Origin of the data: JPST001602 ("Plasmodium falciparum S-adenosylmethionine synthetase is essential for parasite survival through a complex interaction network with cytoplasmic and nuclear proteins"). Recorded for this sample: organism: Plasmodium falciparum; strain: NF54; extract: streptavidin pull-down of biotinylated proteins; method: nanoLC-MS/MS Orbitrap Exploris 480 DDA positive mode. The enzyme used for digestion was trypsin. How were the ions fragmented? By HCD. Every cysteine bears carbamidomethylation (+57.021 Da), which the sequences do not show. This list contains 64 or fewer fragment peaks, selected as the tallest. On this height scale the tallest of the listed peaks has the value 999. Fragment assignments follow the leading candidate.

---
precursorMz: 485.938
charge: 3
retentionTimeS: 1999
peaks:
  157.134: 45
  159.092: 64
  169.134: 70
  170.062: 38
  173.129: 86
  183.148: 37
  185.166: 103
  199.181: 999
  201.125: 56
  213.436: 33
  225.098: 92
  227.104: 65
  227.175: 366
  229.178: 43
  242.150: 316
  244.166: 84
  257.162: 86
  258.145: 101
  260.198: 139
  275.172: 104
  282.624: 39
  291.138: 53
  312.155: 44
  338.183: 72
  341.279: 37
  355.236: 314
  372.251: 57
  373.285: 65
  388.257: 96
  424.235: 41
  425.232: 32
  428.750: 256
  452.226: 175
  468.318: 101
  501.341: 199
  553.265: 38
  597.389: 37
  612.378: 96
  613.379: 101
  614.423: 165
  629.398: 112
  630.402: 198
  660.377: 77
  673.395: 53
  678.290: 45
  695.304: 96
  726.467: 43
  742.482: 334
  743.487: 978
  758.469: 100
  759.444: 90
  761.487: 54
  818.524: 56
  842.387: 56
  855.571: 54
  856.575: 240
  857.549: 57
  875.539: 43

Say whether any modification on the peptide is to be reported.
No, nothing to report.

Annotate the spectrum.
* 225.098 = b2
* 260.198 = y2
* 282.624 = b5-NH3^2+
* 291.138 = b5^2+
* 338.183 = b3
* 373.285 = y3
* 452.226 = b4
* 501.341 = y4
* 597.389 = y5-NH3
* 614.423 = y5
* 678.290 = b7-NH3
* 695.304 = b7
* 761.487 = y6
* 818.524 = y7
* 842.387 = b8
* 875.539 = y8

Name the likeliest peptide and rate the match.
HSLNEGGFLQIIK (confidence 0.99)

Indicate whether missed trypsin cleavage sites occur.
Count: 0.

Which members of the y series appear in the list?
y2, y3, y4, y5, y6, y7 and y8.

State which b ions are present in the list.
b2, b3, b4, b5, b7 and b8.